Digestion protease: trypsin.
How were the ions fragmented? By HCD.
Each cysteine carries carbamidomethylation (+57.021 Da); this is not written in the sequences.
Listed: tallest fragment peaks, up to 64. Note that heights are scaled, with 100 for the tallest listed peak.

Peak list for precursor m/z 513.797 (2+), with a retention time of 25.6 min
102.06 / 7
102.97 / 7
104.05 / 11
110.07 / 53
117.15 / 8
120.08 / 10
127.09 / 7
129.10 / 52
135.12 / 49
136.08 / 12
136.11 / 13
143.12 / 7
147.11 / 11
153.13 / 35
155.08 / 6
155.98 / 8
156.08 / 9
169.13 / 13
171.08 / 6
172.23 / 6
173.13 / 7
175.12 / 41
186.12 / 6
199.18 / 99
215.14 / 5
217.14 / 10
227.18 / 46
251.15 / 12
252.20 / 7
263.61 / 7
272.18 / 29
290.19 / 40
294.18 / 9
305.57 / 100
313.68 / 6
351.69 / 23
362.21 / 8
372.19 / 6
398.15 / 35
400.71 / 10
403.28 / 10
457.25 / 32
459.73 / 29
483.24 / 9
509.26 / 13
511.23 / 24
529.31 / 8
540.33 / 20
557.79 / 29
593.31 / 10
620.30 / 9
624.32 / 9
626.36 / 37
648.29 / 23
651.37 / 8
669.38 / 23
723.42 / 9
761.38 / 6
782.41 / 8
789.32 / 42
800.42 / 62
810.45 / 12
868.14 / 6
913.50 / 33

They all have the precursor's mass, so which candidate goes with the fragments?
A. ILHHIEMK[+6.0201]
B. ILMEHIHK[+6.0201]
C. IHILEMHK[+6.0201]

It's B: ILMEHIHK[+6.0201]. Matched b and y ions: 7 for A, 11 for B and 5 for C.

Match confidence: 99%
Annotated peaks: 102.06 imm E, 104.05 imm M, 110.07 imm H, 135.12 y1-H2O, 136.11 y1-NH3, 153.13 y1, 199.18 a2, 227.18 b2, 272.18 y2-H2O, 290.19 y2, 398.15 int(MEH), 400.71 y6^2, 403.28 y3, 457.25 y7^2, 511.23 int(LMEH), 540.33 y4, 624.32 b5, 651.37 y5-H2O, 669.38 y5, 782.41 y6-H2O, 800.42 y6, 913.50 y7